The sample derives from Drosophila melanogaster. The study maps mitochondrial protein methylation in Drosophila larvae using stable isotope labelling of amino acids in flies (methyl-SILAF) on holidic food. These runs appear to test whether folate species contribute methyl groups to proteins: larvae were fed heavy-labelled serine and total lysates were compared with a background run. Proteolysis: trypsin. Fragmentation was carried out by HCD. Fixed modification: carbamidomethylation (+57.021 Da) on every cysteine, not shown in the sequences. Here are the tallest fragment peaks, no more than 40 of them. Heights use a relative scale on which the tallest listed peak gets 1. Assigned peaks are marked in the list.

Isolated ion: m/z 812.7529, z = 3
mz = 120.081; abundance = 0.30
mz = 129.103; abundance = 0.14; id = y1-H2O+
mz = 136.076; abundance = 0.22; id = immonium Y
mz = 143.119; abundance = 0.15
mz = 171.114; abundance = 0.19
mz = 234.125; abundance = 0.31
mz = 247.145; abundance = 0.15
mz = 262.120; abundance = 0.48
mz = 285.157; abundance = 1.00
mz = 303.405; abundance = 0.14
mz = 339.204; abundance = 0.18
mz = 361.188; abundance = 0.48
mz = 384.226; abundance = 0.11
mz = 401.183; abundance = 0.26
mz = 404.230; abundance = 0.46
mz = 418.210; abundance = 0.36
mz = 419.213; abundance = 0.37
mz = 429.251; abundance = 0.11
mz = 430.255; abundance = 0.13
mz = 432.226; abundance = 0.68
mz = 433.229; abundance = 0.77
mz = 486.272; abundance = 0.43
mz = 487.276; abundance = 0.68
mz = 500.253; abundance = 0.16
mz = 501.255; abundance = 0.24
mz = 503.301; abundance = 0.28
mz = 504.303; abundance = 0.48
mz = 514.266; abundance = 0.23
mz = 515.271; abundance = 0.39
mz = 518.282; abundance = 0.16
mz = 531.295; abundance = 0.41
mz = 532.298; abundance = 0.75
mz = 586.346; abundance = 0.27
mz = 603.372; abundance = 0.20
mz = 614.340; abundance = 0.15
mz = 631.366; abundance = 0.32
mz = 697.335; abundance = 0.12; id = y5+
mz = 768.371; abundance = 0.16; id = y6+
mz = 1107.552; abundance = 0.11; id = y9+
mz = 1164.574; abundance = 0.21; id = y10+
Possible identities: {"AGLTSVGLNPAYQGPEIAYCLNK": "60%", "anything else": "40%"}
Observed mass: 2435.237 Da